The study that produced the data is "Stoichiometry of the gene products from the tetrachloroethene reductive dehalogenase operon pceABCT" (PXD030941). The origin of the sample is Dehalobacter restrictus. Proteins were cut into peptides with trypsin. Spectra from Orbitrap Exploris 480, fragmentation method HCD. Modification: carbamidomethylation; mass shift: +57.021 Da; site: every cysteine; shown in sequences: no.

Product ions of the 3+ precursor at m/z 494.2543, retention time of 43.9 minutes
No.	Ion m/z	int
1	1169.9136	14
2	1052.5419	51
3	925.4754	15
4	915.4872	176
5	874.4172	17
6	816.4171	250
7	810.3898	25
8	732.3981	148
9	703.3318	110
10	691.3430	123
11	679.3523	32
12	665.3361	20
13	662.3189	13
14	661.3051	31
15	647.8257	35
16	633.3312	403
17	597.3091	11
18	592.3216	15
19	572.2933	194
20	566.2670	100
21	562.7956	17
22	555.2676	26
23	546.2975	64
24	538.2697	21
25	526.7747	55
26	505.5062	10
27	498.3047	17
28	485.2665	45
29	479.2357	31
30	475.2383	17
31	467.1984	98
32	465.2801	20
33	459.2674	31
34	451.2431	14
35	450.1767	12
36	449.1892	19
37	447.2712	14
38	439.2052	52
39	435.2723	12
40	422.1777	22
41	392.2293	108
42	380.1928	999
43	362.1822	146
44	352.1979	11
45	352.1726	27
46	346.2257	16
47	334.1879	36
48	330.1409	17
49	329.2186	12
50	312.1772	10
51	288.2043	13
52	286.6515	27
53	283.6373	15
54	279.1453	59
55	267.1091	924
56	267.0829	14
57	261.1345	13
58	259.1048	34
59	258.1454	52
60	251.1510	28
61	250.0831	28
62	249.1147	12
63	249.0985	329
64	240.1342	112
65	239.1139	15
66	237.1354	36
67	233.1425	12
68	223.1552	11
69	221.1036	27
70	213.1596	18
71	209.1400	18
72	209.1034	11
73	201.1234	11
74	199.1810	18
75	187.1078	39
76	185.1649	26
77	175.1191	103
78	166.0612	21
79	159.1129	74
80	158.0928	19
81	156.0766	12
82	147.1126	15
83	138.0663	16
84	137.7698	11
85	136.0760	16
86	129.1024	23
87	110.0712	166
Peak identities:
y_1 175.1191
y_2 312.1772
y_3 475.2383
y_4 572.2933
y_4^2 286.6515
y_5 703.3318
y_5^2 352.1726
y_6 816.4171
y_7 915.4872
y_8 1052.5419
y_8^2 526.7747
y_11^2 647.8257
y_12^2 691.3430
b_2 187.1078
b_6 566.2670
b_6^2 283.6373
b_7 665.3361
y_1-NH3 158.0928
y_4-NH3 555.2676
a_2 159.1129
a_6 538.2697
internal SGN 259.1048
internal SGNA 330.1409
immonium H 110.0712
immonium Y 136.0760
Assignment: VSGNAHVIMPYHR (prob. 99%)
Modifications: none | Theoretical neutral mass: 1479.7405 Da | Precursor error: +0.4 ppm | Share of listed intensity explained: 28% | Protein match: Adenylosuccinate synthetase (purA, A0A857DMI8) | Species: Dehalobacter restrictus | Measured neutral mass: 1479.741 Da | Order taken from the database: G3-A5